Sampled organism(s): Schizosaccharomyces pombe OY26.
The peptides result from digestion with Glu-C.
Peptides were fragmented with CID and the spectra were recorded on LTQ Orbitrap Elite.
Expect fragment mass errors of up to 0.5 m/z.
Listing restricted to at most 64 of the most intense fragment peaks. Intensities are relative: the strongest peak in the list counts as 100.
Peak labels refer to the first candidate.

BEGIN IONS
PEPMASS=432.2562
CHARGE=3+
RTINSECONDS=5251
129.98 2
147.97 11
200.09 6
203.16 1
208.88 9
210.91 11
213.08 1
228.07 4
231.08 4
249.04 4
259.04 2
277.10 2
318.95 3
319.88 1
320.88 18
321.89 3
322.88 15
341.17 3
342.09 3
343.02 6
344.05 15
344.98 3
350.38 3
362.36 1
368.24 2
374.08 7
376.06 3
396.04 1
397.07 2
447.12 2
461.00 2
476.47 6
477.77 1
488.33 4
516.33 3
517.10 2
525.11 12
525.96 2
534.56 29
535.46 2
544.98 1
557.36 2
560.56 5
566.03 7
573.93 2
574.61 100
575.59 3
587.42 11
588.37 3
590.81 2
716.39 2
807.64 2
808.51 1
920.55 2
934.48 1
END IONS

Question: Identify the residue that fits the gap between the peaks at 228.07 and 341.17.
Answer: Taking the difference yields 113.10, in agreement with leucine or isoleucine (L/I), residue mass 113.08.

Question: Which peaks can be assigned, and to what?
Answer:
147.97 → y1 +E
344.05 → y3 +PV
534.56 → y9++
228.07 → b2 +NL
341.17 → b3 +L
476.47 → b8++
574.61 → b10++ +PV
129.98 → y1-H2O
210.91 → b2-NH3
200.09 → a2
525.11 → b9++ or y9-H2O++

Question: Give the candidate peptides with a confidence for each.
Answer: NLLKVFHVPVE - very strong, 99%